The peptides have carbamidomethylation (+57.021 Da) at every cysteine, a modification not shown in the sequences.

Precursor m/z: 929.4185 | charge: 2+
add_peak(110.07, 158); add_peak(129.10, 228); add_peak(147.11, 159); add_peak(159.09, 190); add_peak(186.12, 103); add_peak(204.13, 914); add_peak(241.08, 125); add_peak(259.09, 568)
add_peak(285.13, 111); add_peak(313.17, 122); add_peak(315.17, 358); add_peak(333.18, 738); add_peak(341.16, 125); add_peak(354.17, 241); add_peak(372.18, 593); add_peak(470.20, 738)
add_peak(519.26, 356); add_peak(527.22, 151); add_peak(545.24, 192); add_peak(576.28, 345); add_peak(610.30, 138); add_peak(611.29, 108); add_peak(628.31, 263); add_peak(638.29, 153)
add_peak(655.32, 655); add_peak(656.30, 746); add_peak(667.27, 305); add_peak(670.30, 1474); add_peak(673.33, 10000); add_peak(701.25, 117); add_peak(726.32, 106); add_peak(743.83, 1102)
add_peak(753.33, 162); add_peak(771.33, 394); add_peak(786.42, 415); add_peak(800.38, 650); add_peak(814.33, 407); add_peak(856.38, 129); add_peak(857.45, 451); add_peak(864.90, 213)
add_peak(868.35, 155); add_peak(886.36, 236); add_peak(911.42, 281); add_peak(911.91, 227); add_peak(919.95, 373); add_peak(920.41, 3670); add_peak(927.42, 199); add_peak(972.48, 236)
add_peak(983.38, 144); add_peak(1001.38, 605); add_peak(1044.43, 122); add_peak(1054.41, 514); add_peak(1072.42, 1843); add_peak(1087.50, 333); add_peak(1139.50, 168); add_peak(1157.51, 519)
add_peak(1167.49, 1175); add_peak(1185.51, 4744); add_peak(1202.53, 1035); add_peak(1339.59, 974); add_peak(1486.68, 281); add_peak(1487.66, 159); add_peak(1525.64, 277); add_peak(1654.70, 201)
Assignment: EEIFHDDDAIPGWEGK
Conf.: confident
Alternatives: none close
PTMs: none
Error: +0.4 ppm
Bonds covered: 14 of 15
Precursor neutral mass: 1856.822 Da
Stretches of unproven order: F4-H5
Fragment assignments: 673.33 is y6, 1185.51 is b10, 920.41 is prec-H2O++, 1072.42 is b9, 670.30 is b12++, 1167.49 is b10-H2O, 743.83 is y13++, 1202.53 is y11, 1339.59 is b12, 204.13 is y2, 656.30 is b5, 333.18 is y3, 470.20 is int PGWE, 655.32 is y6-H2O, 800.38 is y14++, 1001.38 is b8, 372.18 is b3, 259.09 is b2, 1157.51 is a10, 1054.41 is b9-H2O, 857.45 is y8, 786.42 is y7, 771.33 is b6, 315.17 is y3-H2O, 519.26 is y4, 576.28 is y5, 1087.50 is y10, 1486.68 is y13, 1525.64 is b13, 628.31 is a5, 354.17 is b3-H2O, 972.48 is y9, 886.36 is b7, 129.10 is y1-H2O, 864.90 is y15++, 1654.70 is b14, 159.09 is W immonium, 753.33 is b6-H2O, 147.11 is y1, 110.07 is H immonium, 868.35 is b7-H2O, 638.29 is b5-H2O, 527.22 is int PGWEG, 983.38 is b8-H2O, 241.08 is b2-H2O, 341.16 is int PGW, 1044.43 is a9, 285.13 is int FH, 186.12 is y2-H2O

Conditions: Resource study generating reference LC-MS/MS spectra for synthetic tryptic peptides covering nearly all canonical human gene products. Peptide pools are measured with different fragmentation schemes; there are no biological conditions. Recorded for this sample: run type: standard. Fragmentation type: HCD. These are synthetic peptides, not a digest.